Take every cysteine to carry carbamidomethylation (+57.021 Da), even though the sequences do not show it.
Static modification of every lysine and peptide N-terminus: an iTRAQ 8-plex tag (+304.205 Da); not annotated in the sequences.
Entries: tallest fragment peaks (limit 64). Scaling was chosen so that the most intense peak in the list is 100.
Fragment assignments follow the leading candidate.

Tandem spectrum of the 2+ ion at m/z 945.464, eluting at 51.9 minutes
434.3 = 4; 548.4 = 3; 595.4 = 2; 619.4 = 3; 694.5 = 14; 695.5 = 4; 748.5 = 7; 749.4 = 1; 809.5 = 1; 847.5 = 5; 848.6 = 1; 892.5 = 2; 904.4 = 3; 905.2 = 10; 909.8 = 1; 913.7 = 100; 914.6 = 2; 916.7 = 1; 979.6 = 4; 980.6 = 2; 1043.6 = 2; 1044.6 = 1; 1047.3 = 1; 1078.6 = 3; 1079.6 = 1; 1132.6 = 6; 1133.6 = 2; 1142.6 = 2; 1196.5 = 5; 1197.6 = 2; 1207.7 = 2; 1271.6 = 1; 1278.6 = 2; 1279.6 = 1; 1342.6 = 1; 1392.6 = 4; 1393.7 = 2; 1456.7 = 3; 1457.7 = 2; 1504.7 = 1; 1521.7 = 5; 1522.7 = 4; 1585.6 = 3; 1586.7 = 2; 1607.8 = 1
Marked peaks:
595.4  y5
694.5  y6 +V
1043.6  y9 +SM[+15.9949]D
1142.6  y10 +V
1456.7  y13 +NAE
434.3  b1 +E
548.4  b2 +N
619.4  b3 +A
748.5  b4 +E
847.5  b5 +V
1196.5  b8 +SM[+15.9949]D
1278.6  b9-17
695.5  y6 isotope
749.4  b4 isotope
848.6  b5 isotope
1044.6  y9 isotope
1197.6  b8 isotope
1279.6  b9-17 isotope
1457.7  y13 isotope
Suggested sequence: ENAEVSM[+15.9949]DVSLGYR - very strong, 99%
Formula: C72[13C]7H128N21[15N]O29S
Share of listed intensity explained: 28%
Cleavages seen: 7 of 13
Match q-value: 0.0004
From protein: Protein wntless homolog (Wls, Q6P689)
Order taken from the database: S6-D8, S10-R14

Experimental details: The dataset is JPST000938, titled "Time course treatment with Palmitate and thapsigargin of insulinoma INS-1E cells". Sample origin: Rattus rattus. Experimental condition: material: INS-1E insulinoma cells; strain: INS-1E. The sample was digested using trypsin. The mass spectrometer used was LTQ Orbitrap Velos, with CID as the fragmentation method. Fragment masses are of low resolution, good to about 0.5 m/z.